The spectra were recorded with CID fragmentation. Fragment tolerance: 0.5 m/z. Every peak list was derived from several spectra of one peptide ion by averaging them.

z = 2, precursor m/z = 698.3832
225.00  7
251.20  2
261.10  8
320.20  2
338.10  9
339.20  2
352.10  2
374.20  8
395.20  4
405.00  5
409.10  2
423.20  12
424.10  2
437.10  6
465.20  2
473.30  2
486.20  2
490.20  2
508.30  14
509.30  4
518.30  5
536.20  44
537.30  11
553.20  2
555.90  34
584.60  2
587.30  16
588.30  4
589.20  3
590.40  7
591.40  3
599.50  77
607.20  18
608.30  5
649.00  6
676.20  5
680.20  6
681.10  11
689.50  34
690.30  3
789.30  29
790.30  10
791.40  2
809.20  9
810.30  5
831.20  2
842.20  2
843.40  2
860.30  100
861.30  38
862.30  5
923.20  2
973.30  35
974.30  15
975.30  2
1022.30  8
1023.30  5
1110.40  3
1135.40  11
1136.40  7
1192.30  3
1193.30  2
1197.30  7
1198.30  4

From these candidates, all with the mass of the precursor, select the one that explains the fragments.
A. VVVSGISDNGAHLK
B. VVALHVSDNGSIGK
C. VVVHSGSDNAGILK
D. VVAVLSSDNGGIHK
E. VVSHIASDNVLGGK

E, peptide VVSHIASDNVLGGK.

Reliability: 99%
Peak annotations:
- y3, 261.10
- y4, 374.20
- y5, 473.30
- y6, 587.30
- y8, 789.30
- y9, 860.30
- y10, 973.30
- y11, 1110.40
- y11^2+, 555.90
- y12^2+, 599.50
- b4, 423.20
- b5, 536.20
- b6, 607.20
- b8, 809.20
- b9, 923.20
- b10, 1022.30
- b11, 1135.40
- b12, 1192.30
- y9-18, 842.20
- b4-18, 405.00
- b5-18, 518.30
- b7-18, 676.20
- a5, 508.30
- precursor-18^2+, 689.50
- b4 isotope, 424.10
- b5 isotope, 537.30
- y6 isotope, 588.30
- b6 isotope, 608.30
- y8 isotope, 790.30
- b8 isotope, 810.30
- y9 isotope, 861.30
- y10 isotope, 974.30
- b10 isotope, 1023.30
- b11 isotope, 1136.40
- b12 isotope, 1193.30